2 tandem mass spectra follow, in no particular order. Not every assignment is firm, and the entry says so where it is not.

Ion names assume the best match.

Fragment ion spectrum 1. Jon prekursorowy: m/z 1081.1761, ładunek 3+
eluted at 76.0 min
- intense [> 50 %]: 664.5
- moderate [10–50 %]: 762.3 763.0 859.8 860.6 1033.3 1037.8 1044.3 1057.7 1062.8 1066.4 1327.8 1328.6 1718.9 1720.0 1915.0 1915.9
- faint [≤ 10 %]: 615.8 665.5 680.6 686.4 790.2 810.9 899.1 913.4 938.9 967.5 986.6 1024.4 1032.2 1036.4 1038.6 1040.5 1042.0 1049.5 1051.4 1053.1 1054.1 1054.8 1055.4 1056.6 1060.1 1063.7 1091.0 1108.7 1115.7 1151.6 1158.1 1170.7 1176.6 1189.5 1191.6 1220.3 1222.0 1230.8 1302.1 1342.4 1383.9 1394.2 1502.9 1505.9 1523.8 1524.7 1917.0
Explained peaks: y(11)+ at 1230.8, y(12)+ at 1327.8, y(12)++ at 664.5, y(14)+ at 1523.8, y(14)++ at 762.3, y(21)++ at 1222.0, b(12)+ at 1718.9, b(14)+ at 1915.0, b(19)++ at 1191.6, y(14)+ M+1 at 1524.7, b(12)+ M+1 at 1720.0, b(14)+ M+1 at 1915.9
Sequences that fit:
1. [TMT6plex]-LLSQEEGEY[Phospho]FNVPVPPEGSEANEELR, probability 0.85
Modified residues: a TMT 6/10/11-plex tag on the N-terminus and phosphorylation on Y9
Molecular formula: C136[13C]4H215N33[15N]O52P
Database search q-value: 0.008
Protein match: Protein kinase C beta type (PRKCB, P05771)
Species: Homo sapiens

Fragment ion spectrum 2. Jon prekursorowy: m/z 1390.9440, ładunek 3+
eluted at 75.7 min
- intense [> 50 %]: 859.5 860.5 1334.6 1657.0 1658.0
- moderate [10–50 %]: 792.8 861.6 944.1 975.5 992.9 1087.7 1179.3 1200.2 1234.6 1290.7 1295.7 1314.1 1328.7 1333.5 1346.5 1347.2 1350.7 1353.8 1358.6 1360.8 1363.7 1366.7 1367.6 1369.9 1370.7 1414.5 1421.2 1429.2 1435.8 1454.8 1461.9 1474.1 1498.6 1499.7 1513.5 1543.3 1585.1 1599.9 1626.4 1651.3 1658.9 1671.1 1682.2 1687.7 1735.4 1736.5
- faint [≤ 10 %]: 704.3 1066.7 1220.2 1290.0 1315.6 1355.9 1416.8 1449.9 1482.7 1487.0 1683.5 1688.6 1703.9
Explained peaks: y(5)+ at 859.5, y(7)+ at 1087.7, y(9)+ at 1314.1, y(11)+ at 1585.1, b(5)+ at 704.3, b(13)+ at 1687.7, b(26)++ at 1657.0, b(13)+ M+1 at 1688.6
Sequences that fit:
1. [Acetyl]-MDHYDSQQTNDYM[Oxidation]QPEEDWDRDLLLDPAWEK[TMT6plex], probability 0.80
2. [Acetyl]-M[Oxidation]DHYDSQQTNDYMQPEEDWDRDLLLDPAWEK[TMT6plex], probability 0.05
The fragments leave the site open.
Protein match: Alpha-actinin-1 (ACTN1, P12814)
Species: Homo sapiens

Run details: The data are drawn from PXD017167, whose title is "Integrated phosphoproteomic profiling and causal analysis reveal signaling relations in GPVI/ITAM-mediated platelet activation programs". The specimen is from Homo sapiens. Recorded for this sample: material: washed platelets; clinical group: healthy; extract: phosphotyrosine immunoaffinity enriched peptides. Protein cleavage by trypsin. Which instrument and fragmentation? Orbitrap Fusion ETD and CID. The fragment scans are low resolution (about ±0.5 m/z).